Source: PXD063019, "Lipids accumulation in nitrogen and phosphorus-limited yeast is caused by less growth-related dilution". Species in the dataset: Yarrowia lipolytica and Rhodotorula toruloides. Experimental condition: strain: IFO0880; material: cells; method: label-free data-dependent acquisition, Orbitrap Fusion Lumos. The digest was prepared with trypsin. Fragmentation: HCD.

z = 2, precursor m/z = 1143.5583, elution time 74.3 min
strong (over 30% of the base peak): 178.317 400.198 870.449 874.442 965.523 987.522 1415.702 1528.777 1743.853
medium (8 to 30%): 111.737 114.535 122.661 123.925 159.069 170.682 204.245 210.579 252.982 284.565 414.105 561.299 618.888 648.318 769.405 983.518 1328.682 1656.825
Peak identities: 561.30 = y(5); 874.44 = y(8) +GQQ; 987.52 = y(9) +L; 1328.68 = y(11) +C[Nethylmaleimide]L; 1415.70 = y(12) +S; 1528.78 = y(13) +I; 1656.83 = y(14) +Q; 1743.85 = y(15) +S
Sequence: GSNVNASQISC[Nethylmaleimide]LLGQQSLEGR - strong, 90%
Mass error: -2.2 ppm
Share of listed intensity explained: 43%
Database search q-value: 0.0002